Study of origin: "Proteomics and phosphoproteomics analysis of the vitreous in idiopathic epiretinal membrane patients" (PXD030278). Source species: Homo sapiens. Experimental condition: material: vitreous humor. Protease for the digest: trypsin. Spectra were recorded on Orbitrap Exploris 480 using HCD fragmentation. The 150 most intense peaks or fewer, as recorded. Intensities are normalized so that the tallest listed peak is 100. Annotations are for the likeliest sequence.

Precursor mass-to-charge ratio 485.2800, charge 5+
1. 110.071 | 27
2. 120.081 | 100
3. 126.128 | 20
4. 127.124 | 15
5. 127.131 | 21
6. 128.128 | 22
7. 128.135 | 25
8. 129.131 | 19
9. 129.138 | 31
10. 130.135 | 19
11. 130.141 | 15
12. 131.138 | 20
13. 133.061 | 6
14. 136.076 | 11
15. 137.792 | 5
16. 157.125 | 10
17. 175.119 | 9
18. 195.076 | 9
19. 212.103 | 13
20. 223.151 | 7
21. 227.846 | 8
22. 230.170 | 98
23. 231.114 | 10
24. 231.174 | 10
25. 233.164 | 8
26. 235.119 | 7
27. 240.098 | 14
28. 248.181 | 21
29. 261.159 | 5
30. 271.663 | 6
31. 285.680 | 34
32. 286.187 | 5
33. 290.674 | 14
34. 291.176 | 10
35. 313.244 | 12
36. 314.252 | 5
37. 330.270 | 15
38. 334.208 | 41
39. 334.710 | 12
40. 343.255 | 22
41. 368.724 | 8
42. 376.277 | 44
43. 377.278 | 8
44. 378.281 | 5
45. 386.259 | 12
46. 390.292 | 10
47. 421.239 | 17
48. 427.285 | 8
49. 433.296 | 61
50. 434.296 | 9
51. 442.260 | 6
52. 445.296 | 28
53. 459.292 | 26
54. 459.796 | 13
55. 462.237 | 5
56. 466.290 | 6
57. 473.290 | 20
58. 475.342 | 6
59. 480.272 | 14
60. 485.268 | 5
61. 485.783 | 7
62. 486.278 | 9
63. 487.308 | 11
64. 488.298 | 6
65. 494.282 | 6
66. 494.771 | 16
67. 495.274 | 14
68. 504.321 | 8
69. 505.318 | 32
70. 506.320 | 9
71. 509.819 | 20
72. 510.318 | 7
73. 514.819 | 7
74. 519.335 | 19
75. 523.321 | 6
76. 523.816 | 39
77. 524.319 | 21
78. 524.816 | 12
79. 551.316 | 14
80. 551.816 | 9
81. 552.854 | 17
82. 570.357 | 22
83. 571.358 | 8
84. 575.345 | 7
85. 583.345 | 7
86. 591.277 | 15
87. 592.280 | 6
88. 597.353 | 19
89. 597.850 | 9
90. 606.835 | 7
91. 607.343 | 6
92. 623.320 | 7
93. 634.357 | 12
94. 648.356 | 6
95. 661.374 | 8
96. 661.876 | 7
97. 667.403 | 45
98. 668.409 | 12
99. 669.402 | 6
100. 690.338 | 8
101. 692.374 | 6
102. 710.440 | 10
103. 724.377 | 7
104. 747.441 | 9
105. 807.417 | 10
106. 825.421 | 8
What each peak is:
376.277: y1
433.296: y2
570.357: y3
285.680: y3(2+)
667.403: y4
334.208: y4(2+)
421.239: y6(2+)
494.771: y7(2+)
551.316: y8(2+)
473.290: b2
459.292: b4(2+)
523.816: b5(2+)
597.353: b6(2+)
661.374: b7(2+)
368.724: y5-H2O(2+)
606.835: y9-NH3(2+)
271.663: b3-H2O(2+)
514.819: b5-H2O(2+)
445.296: a2
233.164: int(LF-CO)
235.119: int(PH)
261.159: int(LF)
487.308: int(K[+229.1629]E)
110.071: immonium H
120.081: immonium F
230.170: cleaved tag
126.128: reporter
127.124: reporter
127.131: reporter
128.128: reporter
128.135: reporter
129.131: reporter
129.138: reporter
130.135: reporter
130.141: reporter
131.138: reporter
231.174: cleaved tag isotope
334.710: y4(2+) isotope
377.278: y1 isotope
434.296: y2 isotope
459.796: b4(2+) isotope
495.274: y7(2+) isotope
524.319: b5(2+) isotope
524.816: b5(2+) 2nd isotope
551.816: y8(2+) isotope
571.358: y3 isotope
597.850: b6(2+) isotope
661.876: b7(2+) isotope
668.409: y4 isotope
Proposed peptide: DK[+229.1629]SK[+229.1629]EFQLFSSPHGK[+229.1629]
Estimated confidence: 99%
Alternatives: none
Theoretical neutral mass: 2421.3625 Da | Cleavages seen: 11 of 14 | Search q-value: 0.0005 | From protein: Serotransferrin (TF, P02787)